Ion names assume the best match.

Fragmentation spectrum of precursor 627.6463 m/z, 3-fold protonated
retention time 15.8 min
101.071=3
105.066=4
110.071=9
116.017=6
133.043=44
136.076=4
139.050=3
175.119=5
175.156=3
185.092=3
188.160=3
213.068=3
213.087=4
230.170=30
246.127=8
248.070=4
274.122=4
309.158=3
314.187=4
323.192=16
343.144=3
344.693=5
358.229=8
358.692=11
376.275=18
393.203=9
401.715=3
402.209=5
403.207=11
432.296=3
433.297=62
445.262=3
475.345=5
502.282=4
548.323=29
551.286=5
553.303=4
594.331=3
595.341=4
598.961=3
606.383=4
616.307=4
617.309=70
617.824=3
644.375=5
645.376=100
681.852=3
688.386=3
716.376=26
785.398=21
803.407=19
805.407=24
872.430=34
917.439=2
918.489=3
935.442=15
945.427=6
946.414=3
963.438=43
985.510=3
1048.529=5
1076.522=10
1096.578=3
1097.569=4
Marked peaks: imm Q = 101.071, imm C(cam) = 133.043, internal PD-CO = 185.092, internal PD = 213.087, cleaved tag = 230.170, internal C[Carbamidomethyl]I-CO = 246.127, internal SC[Carbamidomethyl] = 248.070, internal C[Carbamidomethyl]I = 274.122, y4-H2O++ = 314.187, y4++ = 323.192, b1+ = 358.229, y1+ = 376.275, y5++ = 403.207, y2+ = 433.297, b2+ = 445.262, b3+ = 502.282, y3+ = 548.323, b4+ = 617.309, y4+ = 645.376, a5+ = 688.386, b5+ = 716.376, b6-H2O+ = 785.398, b6+ = 803.407, y5+ = 805.407, y6+ = 918.489, a7+ = 935.442, b7-H2O+ = 945.427, b7-NH3+ = 946.414, b7+ = 963.438, a8+ = 1048.529, b8+ = 1076.522
Suggested sequence: [TMT6plex]-QSGDVSC[Carbamidomethyl]IC[Carbamidomethyl]PDGK[TMT6plex] (confidence 99%)
Calculated mass: 1879.9174 Da; Precursor error: -0.2 ppm; Bonds covered: 12 of 12; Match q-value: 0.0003; Protein match: Low-density lipoprotein receptor-related protein 1 (LRP1, P98157); Protein positions: 4356-4368; Observed mass: 1879.917 Da

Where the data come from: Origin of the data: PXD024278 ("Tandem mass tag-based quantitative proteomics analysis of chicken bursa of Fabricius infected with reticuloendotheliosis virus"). Organism: Gallus gallus. The study examines how reticuloendotheliosis virus infection changes the proteome of the chicken bursa of Fabricius over time. Uninfected control chickens were compared with chickens 7, 14, 21 and 28 days after intraperitoneal infection, three chickens per group, using TMT labelling with all groups pooled in each multiplexed set. Sample conditions: strain: specific-pathogen-free chicken; material: bursa of Fabricius; fraction: 5. Enzyme: trypsin. Instrument: Q Exactive Plus; fragmentation: HCD.